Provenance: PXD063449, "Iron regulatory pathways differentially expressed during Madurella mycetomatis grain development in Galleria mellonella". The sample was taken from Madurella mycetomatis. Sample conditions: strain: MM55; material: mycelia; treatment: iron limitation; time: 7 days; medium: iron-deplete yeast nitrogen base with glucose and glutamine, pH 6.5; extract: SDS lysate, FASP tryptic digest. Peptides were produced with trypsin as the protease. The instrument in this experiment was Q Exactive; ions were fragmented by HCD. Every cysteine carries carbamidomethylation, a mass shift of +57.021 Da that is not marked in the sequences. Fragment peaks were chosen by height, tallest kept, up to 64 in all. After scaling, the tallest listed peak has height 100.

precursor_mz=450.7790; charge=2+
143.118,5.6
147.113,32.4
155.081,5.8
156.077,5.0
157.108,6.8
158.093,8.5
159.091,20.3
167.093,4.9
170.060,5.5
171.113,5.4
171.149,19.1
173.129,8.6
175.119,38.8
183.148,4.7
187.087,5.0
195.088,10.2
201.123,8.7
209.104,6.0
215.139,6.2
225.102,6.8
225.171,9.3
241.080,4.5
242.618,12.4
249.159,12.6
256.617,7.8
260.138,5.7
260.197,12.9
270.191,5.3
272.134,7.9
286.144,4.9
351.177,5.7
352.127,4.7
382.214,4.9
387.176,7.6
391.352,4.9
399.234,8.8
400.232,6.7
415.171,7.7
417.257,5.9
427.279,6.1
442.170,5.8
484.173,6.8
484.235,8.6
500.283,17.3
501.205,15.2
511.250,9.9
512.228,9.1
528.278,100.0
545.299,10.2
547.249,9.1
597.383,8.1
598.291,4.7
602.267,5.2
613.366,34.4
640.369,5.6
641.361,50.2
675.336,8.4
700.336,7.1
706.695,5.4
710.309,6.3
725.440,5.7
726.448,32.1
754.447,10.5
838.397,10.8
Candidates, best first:
- RIEELLK, 0.45
- RLEELLK, 0.45
Matched peaks for the first candidate: y_1 at 147.113, y_2 at 260.197, b_2 at 270.191, b_3 at 399.234, a_4 at 500.283, b_4-NH3 at 511.250, b_4 at 528.278, a_5 at 613.366, b_5 at 641.361, a_6 at 726.448, b_6 at 754.447